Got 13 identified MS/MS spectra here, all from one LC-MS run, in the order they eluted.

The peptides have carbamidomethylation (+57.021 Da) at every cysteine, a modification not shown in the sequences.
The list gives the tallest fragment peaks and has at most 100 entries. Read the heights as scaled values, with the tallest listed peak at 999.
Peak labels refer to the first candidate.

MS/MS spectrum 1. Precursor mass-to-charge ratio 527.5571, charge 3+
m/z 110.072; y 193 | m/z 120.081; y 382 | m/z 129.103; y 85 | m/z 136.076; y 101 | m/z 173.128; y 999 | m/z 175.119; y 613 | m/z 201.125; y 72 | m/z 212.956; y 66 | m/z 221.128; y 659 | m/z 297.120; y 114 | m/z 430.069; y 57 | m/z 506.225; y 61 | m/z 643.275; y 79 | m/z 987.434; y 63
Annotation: y_1 +R 175.12; y_4 +DSE 506.23; y_5 +H 643.28; y_8 +MNV 987.43; a_2 221.13; H immonium 110.07; F immonium 120.08
Proposed peptide: TFGCQMNVHDSER - strong

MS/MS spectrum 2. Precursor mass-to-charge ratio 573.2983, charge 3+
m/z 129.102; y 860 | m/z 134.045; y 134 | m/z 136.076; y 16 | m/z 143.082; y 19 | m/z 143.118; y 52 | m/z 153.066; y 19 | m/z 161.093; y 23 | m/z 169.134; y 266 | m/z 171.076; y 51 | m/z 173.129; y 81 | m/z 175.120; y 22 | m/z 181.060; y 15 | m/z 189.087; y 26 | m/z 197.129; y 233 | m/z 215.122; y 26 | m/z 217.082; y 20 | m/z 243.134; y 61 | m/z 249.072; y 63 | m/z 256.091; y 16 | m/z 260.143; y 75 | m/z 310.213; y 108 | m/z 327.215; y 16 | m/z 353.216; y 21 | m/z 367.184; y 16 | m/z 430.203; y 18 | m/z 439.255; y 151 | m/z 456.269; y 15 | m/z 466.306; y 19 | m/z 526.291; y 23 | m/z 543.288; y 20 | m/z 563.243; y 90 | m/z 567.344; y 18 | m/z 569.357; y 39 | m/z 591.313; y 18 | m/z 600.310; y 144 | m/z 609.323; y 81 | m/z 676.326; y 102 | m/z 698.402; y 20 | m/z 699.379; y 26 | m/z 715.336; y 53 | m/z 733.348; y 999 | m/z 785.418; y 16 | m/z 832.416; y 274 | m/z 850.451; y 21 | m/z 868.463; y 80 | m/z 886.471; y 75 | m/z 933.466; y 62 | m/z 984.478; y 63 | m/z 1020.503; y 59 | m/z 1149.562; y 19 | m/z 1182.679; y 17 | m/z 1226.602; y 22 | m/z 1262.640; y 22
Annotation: y_1 +D 134.05; y_2 +D 249.07; y_5 +RGT 563.24; y_6 +I 676.33; y_7 +G 733.35; y_7 2+ 367.18; y_8 +V 832.42; y_9 +T 933.47; y_10 +S 1020.50; y_12 +IE 1262.64; b_2 +MK 260.14; b_4 +PV 456.27; b_5 +I 569.36; b_6 +E 698.40; b_7 +S 785.42; b_8 +T 886.47; y_7-H2O 715.34; b_8-H2O 868.46; internal ST-CO 161.09; internal PV-CO 169.13; internal ST-H2O 171.08; internal ST 189.09; internal PV 197.13; internal ES 217.08; internal IE 243.13; internal PVI 310.21; internal GIR 327.22; internal RGTD 430.20; internal PVIE 439.26; internal PVIES 526.29
Proposed peptide: MKPVIESTVGIRGTDD - very strong

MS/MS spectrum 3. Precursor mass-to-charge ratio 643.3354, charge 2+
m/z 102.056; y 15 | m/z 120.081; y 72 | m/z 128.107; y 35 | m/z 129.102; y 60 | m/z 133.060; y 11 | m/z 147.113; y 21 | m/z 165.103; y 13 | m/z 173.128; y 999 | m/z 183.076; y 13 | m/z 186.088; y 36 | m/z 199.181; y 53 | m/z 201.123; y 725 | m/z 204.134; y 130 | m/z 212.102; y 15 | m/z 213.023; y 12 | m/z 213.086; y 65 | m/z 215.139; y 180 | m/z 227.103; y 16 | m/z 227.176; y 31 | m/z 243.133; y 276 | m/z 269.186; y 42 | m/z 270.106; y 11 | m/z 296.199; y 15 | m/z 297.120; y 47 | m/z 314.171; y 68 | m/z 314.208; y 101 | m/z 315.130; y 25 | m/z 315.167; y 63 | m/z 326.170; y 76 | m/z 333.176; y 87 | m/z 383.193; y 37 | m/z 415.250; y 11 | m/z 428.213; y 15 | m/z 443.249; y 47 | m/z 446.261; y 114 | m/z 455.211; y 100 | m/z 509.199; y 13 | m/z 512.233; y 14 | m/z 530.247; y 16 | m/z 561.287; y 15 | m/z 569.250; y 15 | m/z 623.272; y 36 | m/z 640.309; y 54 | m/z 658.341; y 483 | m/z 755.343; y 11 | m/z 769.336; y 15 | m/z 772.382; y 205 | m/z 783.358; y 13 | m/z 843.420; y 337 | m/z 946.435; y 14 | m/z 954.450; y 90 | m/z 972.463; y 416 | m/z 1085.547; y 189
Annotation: y_1 +K 147.11; y_2 +G 204.13; y_3 +E 333.18; y_4 +L 446.26; y_5 +D 561.29; y_6 +P 658.34; y_7 +N 772.38; y_8 +A 843.42; y_9 +E 972.46; y_10 +I 1085.55; b_2 +SL 201.12; b_3 +I 314.21; b_4 +E 443.25; y_1-H2O 129.10; y_3-H2O 315.17; y_9-H2O 954.45; b_3-H2O 296.20; a_2 173.13; internal AN 186.09; internal LI-CO 199.18; internal NP 212.10; internal PD 213.09; internal IE-CO 215.14; internal LI 227.18; internal IE 243.13; internal EAN-H2O 297.12; internal IEA 314.17; internal EAN 315.13; internal PDL 326.17; internal IEAN 428.21; internal PDLE 455.21; internal PDLEG 512.23; E immonium 102.06
Proposed peptide: SLIEANPDLEGK - very strong

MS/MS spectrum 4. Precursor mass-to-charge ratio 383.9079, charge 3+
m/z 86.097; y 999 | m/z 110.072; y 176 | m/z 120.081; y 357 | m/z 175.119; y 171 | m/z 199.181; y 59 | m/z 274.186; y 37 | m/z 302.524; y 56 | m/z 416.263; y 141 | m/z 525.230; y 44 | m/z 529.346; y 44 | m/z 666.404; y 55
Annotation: y_1 +R 175.12; y_4 +ALG 416.26; y_5 +I 529.35; y_6 +H 666.40; a_2 199.18; L/I immonium 86.10; H immonium 110.07
Proposed peptide: ILGTVHIALGR - strong

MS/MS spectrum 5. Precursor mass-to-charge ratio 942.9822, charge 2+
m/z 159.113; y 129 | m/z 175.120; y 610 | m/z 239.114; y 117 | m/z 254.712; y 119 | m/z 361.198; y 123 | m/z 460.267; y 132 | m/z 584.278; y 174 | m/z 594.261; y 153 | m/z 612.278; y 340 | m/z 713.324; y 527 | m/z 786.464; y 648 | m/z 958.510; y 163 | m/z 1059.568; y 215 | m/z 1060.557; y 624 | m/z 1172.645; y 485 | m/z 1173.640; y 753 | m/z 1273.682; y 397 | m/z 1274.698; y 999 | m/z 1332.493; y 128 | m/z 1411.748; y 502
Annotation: y_1 +R 175.12; y_2 +W 361.20; y_3 +V 460.27; y_7 786.46; y_9 +GD 958.51; y_10 +T 1059.57; y_11 +L 1172.65; y_12 +T 1273.68; b_6 612.28; b_7 +T 713.32; b_6-H2O 594.26; a_6 584.28; internal HT 239.11
Proposed peptide: TTSNAHTLTGDGVGIVWR - strong

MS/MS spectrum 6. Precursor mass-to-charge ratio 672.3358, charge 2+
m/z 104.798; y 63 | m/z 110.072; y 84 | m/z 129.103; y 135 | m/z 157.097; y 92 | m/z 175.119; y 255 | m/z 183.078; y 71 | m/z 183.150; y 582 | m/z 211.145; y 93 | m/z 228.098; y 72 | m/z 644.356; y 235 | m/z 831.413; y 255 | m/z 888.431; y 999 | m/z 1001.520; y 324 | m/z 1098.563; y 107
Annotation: y_1 +R 175.12; y_7 831.41; y_8 +G 888.43; y_9 +L 1001.52; y_10 +P 1098.56; b_3-H2O 228.10; internal PL-CO 183.15; internal PL 211.15
Proposed peptide: GTSPLGGAENWVR - strong

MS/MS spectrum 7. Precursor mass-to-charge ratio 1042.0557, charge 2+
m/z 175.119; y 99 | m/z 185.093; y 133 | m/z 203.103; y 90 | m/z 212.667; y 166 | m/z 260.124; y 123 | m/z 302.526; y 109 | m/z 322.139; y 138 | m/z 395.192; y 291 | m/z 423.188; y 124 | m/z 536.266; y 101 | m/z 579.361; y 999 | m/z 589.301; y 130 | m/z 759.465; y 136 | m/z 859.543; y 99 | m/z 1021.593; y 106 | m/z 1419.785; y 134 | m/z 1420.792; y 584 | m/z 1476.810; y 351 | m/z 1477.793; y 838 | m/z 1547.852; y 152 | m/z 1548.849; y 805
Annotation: y_7 759.47; y_9 +YV 1021.59; y_13 1419.79; y_14 +G 1476.81; y_15 +A 1547.85; b_2 +TT 203.10; b_3 +G 260.12; b_4 +Y 423.19; b_5 +L 536.27; b_2-H2O 185.09; b_6-H2O 589.30; a_4 395.19; internal TGY 322.14
Proposed peptide: TTGYLAGPSDVYVSLGQVKK - strong

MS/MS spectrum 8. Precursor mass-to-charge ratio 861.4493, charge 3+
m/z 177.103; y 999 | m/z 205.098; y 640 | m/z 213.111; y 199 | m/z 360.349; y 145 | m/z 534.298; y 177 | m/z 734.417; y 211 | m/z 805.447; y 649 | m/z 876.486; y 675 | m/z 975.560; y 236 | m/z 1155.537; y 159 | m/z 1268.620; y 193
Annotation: y_5 534.30; y_7 +TV 734.42; y_8 +A 805.45; y_9 +A 876.49; y_10 +V 975.56; b_2 +GF 205.10; b_11 1155.54; b_12 +L 1268.62; a_2 177.10
Proposed peptide: GFESAENAVHILGPGGAVAATVSGSKR - strong

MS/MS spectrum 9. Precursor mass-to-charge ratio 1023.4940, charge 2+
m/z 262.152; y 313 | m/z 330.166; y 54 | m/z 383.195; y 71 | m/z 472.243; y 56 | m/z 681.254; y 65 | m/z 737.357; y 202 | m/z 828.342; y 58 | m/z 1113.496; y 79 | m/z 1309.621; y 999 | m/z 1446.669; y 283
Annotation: y_2 +SR 262.15; y_6 681.25; y_7 +F 828.34; y_10 +ATL 1113.50; y_12 +PV 1309.62; y_13 +H 1446.67; b_3 +DLT 330.17; b_5 +AA 472.24; b_7 +QH 737.36; b_4-H2O 383.20
Proposed peptide: DLTAAQHPVATLFGCSDSR - strong

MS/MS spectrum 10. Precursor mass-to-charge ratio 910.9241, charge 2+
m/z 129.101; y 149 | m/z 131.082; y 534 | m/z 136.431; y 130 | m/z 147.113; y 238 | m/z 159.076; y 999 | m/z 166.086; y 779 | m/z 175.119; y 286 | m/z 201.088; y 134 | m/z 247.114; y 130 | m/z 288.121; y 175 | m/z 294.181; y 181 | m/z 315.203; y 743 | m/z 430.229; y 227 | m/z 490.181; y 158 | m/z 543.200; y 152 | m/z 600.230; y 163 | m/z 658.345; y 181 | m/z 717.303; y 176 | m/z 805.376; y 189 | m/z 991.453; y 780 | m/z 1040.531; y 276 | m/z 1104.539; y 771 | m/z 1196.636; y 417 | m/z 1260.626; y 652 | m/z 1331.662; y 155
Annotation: y_1 +K 147.11; y_3 +PA 315.20; y_4 +D 430.23; y_6 +LD 658.35; y_7 +M(ox) 805.38; y_8 +W 991.45; y_9 +L 1104.54; y_11 +GV 1260.63; y_12 +A 1331.66; b_2 +SA 159.08; b_3 +E 288.12; b_5 +SD 490.18; b_8 +AGV 717.30; y_1-H2O 129.10; y_11-CH4SO 1196.64; b_6-H2O 543.20; b_7-H2O 600.23; a_2 131.08; internal AE 201.09
Proposed peptide: SAESDAGVLWM(ox)LDDPAK - very strong

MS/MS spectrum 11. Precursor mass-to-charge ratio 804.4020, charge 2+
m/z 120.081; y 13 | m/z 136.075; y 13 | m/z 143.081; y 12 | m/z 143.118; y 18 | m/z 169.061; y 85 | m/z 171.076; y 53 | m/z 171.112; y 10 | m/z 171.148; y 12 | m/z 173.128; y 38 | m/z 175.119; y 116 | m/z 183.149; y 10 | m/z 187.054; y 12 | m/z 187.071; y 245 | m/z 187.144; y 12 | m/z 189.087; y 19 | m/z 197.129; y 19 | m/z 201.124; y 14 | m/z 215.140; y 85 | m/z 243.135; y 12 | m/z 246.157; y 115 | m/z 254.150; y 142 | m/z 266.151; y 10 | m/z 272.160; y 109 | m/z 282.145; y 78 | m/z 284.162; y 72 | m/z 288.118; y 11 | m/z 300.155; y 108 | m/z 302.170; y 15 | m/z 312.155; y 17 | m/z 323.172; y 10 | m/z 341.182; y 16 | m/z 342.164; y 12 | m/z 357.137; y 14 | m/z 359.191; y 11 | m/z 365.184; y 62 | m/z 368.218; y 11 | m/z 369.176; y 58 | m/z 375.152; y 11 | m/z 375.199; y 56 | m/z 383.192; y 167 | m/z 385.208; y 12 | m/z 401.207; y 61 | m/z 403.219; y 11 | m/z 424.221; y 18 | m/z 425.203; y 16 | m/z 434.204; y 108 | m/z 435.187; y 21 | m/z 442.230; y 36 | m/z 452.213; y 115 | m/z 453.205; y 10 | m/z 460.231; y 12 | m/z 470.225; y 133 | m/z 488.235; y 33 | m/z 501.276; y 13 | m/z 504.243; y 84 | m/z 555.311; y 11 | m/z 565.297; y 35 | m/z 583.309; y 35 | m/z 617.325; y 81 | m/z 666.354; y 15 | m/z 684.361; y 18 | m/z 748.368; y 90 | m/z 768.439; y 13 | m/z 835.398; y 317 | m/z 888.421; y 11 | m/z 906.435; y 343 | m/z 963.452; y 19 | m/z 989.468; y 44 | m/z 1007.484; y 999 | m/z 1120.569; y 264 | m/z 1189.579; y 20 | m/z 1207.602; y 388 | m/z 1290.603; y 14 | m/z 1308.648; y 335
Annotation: y_1 +R 175.12; y_2 +A 246.16; y_3 +E 375.20; y_4 +E 504.24; y_5 +I 617.33; y_6 +M 748.37; y_7 +S 835.40; y_8 +A 906.44; y_9 +T 1007.48; y_10 +I 1120.57; y_11 +S 1207.60; y_12 +T 1308.65; b_2 +EG 187.07; b_3 +I 300.16; b_4 +T 401.21; b_5 +S 488.24; y_8-H2O 888.42; y_9-H2O 989.47; y_11-H2O 1189.58; b_2-H2O 169.06; b_3-H2O 282.15; b_4-H2O 383.19; b_5-H2O 470.23; b_6-H2O 583.31; b_7-H2O 684.36; a_3 272.16; internal GI-CO 143.12; internal TS-H2O 171.08; internal GI 171.11; internal SI-CO 173.13; internal IT-CO 187.14; internal TS 189.09; internal IT-H2O 197.13; internal SI 201.12; internal IT 215.14; internal IE 243.14; internal ITS-H2O 284.16; internal ITS 302.17; internal GITS 359.19; internal TSIT 403.22
Proposed peptide: EGITSITASMIEEAR - very strong

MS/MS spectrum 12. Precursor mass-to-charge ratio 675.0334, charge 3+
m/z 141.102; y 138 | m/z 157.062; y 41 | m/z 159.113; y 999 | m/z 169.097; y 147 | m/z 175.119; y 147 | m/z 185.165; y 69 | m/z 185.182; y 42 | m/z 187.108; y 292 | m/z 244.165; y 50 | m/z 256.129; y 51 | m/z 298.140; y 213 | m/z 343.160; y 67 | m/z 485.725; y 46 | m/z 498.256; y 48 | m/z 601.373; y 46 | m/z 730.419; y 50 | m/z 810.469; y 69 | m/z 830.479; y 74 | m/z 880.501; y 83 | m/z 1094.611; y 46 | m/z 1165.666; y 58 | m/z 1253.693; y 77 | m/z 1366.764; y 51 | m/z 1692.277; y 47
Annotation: y_1 +R 175.12; y_5 601.37; y_8 +AHA 880.50; y_11 +ATI 1165.67; b_2 +SV 187.11; b_2-H2O 169.10; b_3-H2O 256.13; b_4-H2O 343.16; a_2 159.11; internal PAE 298.14; internal PAELS 498.26
Proposed peptide: SVSSPAELSATIAHAAELLR - strong

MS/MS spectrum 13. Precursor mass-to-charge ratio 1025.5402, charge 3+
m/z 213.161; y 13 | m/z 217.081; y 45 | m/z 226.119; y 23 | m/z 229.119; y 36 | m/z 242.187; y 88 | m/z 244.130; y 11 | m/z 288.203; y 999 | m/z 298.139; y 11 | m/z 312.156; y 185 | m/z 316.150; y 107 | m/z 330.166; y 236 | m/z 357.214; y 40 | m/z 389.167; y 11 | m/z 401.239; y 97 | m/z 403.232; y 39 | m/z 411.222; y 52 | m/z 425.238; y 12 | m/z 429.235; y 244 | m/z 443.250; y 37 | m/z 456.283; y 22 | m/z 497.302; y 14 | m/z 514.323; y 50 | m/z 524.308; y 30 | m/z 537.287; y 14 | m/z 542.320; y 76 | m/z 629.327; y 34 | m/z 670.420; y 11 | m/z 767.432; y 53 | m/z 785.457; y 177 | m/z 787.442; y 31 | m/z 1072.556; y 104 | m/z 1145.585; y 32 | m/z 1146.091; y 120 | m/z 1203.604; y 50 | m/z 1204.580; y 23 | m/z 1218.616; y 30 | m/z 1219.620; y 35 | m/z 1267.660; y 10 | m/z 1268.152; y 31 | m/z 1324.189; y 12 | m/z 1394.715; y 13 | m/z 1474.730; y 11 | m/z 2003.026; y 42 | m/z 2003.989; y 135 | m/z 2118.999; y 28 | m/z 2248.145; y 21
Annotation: y_2 +LR 288.20; y_3 +D 403.23; y_5 +PE 629.33; y_9 1072.56; b_3 +LSE 330.17; b_4 +V 429.24; b_5 +L 542.32; b_6 +K 670.42; b_19 2003.03; b_22 2+ +GVM 1145.59; b_3-H2O 312.16; b_4-H2O 411.22; b_5-H2O 524.31; b_7-H2O 767.43; a_4 401.24; a_5 514.32; internal VL 213.16; internal SE 217.08; internal EV 229.12; internal LK 242.19; internal KD 244.13; internal SEV-H2O 298.14; internal SEV 316.15; internal LKD 357.21; internal VLKD 456.28
Proposed peptide: LSEVLKDPNGLAFTVGFVDGVMRPEDLR - strong

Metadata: Species sampled: Microbacterium sp. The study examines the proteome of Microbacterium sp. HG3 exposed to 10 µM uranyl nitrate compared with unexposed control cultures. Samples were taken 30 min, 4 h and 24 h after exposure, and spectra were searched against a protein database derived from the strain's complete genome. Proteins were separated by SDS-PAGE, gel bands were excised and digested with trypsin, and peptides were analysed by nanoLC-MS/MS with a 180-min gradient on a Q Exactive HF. The sample: strain: HG3. Peptides were generated by digestion with trypsin. Instrument: Q Exactive HF.